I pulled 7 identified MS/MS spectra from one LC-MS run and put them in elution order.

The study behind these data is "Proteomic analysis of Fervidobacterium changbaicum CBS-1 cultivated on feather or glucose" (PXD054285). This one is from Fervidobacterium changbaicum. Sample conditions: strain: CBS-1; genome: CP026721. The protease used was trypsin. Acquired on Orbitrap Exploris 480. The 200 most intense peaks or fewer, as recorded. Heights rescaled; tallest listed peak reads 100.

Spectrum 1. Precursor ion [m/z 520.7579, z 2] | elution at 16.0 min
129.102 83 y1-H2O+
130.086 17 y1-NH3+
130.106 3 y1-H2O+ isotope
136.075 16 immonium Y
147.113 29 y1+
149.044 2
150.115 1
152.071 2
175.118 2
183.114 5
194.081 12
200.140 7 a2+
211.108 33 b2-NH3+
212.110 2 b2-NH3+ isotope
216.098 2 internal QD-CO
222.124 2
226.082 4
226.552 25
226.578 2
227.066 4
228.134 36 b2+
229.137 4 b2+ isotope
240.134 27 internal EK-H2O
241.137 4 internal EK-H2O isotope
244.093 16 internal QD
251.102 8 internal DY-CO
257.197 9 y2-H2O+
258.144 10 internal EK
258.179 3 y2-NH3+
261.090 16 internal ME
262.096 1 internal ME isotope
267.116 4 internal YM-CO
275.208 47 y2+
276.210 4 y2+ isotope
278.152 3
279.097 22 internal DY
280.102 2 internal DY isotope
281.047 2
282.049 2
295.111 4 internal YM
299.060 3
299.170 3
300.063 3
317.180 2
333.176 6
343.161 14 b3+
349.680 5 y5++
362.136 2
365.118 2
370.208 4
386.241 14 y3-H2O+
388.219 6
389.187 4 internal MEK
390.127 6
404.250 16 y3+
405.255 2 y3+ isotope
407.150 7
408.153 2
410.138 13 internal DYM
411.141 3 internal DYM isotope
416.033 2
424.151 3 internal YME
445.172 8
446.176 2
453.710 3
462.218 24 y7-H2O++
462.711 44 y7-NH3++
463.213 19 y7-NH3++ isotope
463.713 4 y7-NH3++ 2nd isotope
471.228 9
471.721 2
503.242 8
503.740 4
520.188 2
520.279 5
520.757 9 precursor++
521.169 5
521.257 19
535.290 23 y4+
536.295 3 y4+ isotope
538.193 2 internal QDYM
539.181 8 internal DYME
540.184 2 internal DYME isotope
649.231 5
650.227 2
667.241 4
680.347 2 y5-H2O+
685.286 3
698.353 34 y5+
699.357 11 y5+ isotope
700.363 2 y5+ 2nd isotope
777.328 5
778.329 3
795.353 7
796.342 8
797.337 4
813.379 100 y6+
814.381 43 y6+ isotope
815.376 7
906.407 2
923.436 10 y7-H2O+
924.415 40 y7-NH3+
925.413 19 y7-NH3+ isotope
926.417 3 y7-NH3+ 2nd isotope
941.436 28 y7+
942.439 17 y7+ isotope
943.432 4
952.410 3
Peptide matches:
1. VQDYMEKK: 0.99
Molecular formula: C45H73N11O15S | Calculated monoisotopic mass: 1039.5008 Da | Precursor error: +0.4 ppm | Measured neutral mass: 1039.501 Da

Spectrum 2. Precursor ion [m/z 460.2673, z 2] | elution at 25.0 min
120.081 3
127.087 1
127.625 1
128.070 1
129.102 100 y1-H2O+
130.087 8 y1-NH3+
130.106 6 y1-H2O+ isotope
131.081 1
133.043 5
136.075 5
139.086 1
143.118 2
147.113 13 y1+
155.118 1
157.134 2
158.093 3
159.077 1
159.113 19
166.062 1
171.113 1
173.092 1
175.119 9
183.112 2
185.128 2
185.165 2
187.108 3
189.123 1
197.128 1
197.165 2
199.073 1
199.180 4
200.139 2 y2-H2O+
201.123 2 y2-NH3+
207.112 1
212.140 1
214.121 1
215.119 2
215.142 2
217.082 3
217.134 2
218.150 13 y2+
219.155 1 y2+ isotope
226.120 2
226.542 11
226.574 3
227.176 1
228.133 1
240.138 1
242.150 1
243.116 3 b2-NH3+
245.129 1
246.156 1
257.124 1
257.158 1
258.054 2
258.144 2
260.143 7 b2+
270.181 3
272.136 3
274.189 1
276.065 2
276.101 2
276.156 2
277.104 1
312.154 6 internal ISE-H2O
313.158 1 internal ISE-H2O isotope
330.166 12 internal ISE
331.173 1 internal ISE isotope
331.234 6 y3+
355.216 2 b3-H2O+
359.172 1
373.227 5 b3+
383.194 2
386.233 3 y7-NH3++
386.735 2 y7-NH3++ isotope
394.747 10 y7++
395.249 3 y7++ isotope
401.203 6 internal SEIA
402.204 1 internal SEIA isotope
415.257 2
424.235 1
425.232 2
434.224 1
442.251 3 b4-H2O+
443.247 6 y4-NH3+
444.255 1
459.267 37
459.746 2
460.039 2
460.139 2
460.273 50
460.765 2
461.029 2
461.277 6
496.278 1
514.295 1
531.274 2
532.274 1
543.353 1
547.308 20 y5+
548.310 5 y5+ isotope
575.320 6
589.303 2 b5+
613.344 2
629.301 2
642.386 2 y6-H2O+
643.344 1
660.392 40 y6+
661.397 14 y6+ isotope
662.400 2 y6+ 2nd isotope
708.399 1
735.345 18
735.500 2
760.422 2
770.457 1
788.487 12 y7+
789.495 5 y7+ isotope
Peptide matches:
1. MKISEIAK: 0.99
Molecular formula: C40H74N10O12S | Calculated monoisotopic mass: 918.5208 Da | Precursor error: -0.9 ppm | Measured neutral mass: 918.520 Da

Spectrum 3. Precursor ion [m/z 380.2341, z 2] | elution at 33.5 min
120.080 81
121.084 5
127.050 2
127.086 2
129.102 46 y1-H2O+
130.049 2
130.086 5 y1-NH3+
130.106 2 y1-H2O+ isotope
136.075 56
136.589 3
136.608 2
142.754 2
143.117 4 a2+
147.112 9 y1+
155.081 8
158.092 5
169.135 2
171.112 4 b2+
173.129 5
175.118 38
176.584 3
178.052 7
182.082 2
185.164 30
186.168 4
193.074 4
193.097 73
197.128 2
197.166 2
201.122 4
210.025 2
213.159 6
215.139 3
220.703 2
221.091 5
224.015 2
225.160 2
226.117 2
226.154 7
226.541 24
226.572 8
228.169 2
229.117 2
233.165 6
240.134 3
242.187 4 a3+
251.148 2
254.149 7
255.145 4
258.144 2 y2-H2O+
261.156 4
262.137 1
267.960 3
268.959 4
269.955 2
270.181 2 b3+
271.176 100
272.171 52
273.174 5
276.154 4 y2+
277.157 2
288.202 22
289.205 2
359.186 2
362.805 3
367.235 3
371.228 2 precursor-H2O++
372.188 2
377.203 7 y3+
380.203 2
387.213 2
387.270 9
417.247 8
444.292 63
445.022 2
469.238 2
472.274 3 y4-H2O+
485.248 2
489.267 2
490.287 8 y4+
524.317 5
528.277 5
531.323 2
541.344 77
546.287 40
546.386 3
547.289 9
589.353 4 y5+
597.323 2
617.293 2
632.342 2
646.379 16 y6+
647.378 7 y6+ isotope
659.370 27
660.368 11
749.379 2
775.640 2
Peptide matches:
1. LGVLTEK: 0.90
Molecular formula: C34H62N8O11 | Calculated monoisotopic mass: 758.4538 Da | Precursor error: -0.2 ppm | Measured neutral mass: 758.454 Da

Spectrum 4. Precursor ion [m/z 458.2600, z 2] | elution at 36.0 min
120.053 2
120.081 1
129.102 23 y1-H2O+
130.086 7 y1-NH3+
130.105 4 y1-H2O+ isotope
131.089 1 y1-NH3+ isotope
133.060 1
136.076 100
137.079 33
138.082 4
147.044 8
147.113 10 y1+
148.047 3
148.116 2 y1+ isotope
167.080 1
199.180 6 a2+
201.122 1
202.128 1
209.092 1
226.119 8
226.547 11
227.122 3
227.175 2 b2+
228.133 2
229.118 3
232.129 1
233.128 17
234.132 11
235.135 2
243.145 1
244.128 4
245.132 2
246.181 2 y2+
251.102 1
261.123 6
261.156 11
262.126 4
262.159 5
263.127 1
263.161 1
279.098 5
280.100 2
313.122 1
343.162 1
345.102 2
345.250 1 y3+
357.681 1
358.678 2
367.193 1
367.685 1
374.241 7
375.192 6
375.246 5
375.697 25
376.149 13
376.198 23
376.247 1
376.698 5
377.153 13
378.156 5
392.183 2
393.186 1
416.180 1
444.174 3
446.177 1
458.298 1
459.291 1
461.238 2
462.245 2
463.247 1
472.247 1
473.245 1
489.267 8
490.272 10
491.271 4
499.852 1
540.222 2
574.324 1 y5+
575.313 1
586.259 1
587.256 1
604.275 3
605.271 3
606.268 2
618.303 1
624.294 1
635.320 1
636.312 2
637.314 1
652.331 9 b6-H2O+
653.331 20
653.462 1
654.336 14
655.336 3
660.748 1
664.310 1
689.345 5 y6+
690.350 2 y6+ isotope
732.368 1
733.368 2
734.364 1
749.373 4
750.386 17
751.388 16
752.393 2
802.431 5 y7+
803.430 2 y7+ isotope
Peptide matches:
1. ILDDNVVK: 0.90
Molecular formula: C40H70N10O14 | Calculated monoisotopic mass: 914.5073 Da | Precursor error: -2.0 ppm | Measured neutral mass: 914.505 Da

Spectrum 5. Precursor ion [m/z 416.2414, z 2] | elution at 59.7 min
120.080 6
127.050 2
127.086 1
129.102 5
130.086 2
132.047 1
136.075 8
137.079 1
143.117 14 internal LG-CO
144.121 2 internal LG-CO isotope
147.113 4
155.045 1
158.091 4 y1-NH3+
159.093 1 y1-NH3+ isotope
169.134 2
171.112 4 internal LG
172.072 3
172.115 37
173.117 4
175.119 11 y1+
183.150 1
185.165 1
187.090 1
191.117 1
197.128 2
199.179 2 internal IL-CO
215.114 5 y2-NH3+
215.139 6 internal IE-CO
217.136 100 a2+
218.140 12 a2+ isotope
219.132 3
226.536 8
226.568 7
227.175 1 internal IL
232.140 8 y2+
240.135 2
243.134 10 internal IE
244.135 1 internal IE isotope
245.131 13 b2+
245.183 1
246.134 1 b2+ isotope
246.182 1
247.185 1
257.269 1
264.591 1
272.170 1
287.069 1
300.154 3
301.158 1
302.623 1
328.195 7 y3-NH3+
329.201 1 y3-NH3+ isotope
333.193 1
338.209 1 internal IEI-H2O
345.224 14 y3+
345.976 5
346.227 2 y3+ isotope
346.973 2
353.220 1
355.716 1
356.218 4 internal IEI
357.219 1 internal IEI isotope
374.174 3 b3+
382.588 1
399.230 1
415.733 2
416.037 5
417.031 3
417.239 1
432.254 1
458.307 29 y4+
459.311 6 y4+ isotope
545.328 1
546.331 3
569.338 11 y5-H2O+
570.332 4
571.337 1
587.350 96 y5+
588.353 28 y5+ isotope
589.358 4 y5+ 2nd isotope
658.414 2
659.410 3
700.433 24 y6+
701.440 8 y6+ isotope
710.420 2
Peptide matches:
1. MIEILGR: 0.99
Molecular formula: C36H66N10O10S | Calculated monoisotopic mass: 830.4684 Da | Precursor error: -0.2 ppm | Measured neutral mass: 830.468 Da

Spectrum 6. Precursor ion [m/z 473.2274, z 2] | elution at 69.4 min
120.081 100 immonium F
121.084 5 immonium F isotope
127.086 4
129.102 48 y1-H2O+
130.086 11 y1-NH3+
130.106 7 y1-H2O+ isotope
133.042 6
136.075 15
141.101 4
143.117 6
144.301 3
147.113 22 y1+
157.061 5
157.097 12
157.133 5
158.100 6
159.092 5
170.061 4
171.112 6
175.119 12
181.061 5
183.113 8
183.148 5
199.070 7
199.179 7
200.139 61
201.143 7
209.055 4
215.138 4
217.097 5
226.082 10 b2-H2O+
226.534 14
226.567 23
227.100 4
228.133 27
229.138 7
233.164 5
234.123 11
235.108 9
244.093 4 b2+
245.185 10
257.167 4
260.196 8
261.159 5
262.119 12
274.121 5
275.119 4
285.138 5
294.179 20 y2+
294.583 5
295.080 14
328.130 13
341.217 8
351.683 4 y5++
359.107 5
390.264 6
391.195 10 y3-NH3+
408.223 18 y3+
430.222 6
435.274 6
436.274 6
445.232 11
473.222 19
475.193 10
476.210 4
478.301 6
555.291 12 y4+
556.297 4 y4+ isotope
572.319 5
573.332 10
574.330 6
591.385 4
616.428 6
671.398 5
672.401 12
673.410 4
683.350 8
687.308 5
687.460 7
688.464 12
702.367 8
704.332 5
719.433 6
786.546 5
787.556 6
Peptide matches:
1. ENFFNFK: 0.98
Molecular formula: C46H60N10O12 | Calculated monoisotopic mass: 944.4392 Da | Precursor error: +1.1 ppm | Measured neutral mass: 944.440 Da

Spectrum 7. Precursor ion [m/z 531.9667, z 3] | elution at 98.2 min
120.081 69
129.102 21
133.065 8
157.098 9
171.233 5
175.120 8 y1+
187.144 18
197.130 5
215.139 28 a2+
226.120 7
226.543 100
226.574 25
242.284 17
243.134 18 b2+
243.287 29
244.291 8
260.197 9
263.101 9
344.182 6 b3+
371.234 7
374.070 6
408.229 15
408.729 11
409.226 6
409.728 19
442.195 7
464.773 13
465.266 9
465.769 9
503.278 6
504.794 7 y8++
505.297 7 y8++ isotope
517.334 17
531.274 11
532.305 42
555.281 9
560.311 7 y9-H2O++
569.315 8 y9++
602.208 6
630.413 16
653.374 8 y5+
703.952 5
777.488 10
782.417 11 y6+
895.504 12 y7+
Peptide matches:
1. ELTLEILEHIVER: 0.99
Molecular formula: C71H120N18O23 | Calculated monoisotopic mass: 1592.8774 Da | Precursor error: +0.6 ppm | Measured neutral mass: 1592.878 Da
Looks chimeric with: SPQELFDFIEKLK/3 at m/z 531.96, with 260.197 is y2+, 442.195 is b4+, 517.334 is y4+, 555.281 is b5+, 777.488 is y6+